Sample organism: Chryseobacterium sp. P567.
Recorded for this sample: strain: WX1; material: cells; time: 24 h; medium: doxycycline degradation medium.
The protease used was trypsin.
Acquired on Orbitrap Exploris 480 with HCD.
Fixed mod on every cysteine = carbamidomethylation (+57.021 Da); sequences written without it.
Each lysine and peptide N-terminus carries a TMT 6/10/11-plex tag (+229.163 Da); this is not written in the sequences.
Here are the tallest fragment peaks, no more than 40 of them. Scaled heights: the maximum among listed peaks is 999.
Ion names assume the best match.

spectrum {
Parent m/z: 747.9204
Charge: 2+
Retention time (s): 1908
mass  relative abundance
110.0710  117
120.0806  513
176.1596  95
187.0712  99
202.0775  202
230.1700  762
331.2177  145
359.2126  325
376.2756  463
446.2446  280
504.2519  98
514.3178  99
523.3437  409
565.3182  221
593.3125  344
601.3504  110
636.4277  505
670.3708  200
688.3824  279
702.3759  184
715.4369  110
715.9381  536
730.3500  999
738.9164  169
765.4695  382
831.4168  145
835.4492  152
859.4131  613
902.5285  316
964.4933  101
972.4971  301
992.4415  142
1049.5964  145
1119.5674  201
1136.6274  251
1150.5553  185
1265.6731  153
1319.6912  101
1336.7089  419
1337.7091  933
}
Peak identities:
  230.1700 whole tag
  859.4131 b5
  120.0806 imm. F
  636.4277 y3
  376.2756 y1
  523.3437 y2
  765.4695 y4
  593.3125 b3
  359.2126 b1
  902.5285 y5
  972.4971 b6
  446.2446 b2
  1136.6274 y7
  565.3182 a3
  1119.5674 b7
  738.9164 parent-H2O^2+
  831.4168 a5
  1049.5964 y6
  331.2177 a1
  110.0710 imm. H
Ranking:
  ESFHELFK	confident, 99%
Formula: C65[13C]8H109N13[15N]2O18 | Monoisotopic mass: 1493.8284 Da | Mass error: -1.4 ppm | Cleavages seen: 7 of 7 | Measured neutral mass: 1493.826 Da | Order not fixed by the main ion series: none